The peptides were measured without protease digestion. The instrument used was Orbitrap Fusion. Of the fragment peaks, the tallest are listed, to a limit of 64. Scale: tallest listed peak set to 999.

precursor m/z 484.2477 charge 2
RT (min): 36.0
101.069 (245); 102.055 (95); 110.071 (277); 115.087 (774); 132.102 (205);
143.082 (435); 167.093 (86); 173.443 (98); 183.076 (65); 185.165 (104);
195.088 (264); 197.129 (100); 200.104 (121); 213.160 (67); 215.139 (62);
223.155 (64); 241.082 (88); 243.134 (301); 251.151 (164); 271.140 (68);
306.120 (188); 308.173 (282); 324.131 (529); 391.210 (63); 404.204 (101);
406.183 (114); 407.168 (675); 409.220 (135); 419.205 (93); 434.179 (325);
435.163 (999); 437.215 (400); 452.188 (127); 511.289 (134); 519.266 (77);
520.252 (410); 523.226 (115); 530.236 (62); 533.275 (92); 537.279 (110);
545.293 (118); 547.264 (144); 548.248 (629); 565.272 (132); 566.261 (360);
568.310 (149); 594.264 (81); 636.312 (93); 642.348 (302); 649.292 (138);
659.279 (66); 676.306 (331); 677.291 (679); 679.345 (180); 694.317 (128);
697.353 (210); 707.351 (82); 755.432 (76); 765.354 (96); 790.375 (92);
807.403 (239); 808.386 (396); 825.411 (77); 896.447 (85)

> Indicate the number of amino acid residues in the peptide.
Number of residues: 9.

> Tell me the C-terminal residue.
L/I = leucine or isoleucine.

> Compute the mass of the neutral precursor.
966.481 Da, calculated as (m/z − 1.00728) × 2.

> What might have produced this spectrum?
AAQEGHLEL
ID confidence: confident, 99%

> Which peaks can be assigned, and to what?
102.055 = imm(E), 110.071 = imm(H), 115.087 = a2, 132.102 = y1, 143.082 = b2, 243.134 = y2-H2O, 271.140 = b3, 306.120 = int EGH-H2O, 308.173 = int GHL, 324.131 = int EGH, 404.204 = y7-H2O^2, 437.215 = int EGHL, 452.188 = int QEGH, 511.289 = y4, 568.310 = y5, 594.264 = b6, 679.345 = y6-H2O, 697.353 = y6, 707.351 = b7, 807.403 = y7-H2O, 808.386 = y7-NH3, 825.411 = y7, 896.447 = y8

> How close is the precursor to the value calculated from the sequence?
Using the theoretical m/z of 484.2458, one obtains an error of +3.9 ppm.

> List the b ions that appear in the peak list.
b2, b3, b6 and b7.

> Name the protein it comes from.
Ankyrin repeat domain-containing protein 17 (ANKRD17, O75179), residues 571 to 579.

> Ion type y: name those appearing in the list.
y1, y4, y5, y6, y7 and y8.